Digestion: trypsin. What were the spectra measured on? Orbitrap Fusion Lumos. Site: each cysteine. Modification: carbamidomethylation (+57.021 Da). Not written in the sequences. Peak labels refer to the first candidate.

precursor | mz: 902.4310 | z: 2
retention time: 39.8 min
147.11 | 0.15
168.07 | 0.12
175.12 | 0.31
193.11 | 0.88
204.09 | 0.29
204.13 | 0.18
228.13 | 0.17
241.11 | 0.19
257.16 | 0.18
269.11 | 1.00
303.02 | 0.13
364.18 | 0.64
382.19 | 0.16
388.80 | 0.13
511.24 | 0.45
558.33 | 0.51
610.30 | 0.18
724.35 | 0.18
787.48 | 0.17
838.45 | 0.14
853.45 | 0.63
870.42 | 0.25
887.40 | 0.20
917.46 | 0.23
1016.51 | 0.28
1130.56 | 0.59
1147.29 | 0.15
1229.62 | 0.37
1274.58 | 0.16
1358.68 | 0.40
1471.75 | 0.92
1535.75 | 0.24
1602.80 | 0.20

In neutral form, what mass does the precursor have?
The calculation (m/z − 1.00728) × 2 returns 1802.847 Da.

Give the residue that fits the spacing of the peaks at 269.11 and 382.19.
They sit 113.08 apart, and that matches leucine or isoleucine (L/I) (residue mass 113.08).

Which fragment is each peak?
* 175.12 = y1
* 558.33 = y5
* 917.46 = y8
* 1535.75 = y13
* 269.11 = b2
* 382.19 = b3
* 511.24 = b4
* 610.30 = b5
* 724.35 = b6
* 887.40 = b7
* 257.16 = y2-NH3
* 853.45 = y8-CH4SO
* 1016.51 = y9-CH4SO
* 1130.56 = y10-CH4SO
* 1229.62 = y11-CH4SO
* 1471.75 = y13-CH4SO
* 364.18 = b3-H2O
* 241.11 = a2
* 870.42 = p-CH4SO²⁺

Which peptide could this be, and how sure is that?
HMLEVNYPM(ox)DNGIVR
Chance of being right: 0.99
Could also be: n/a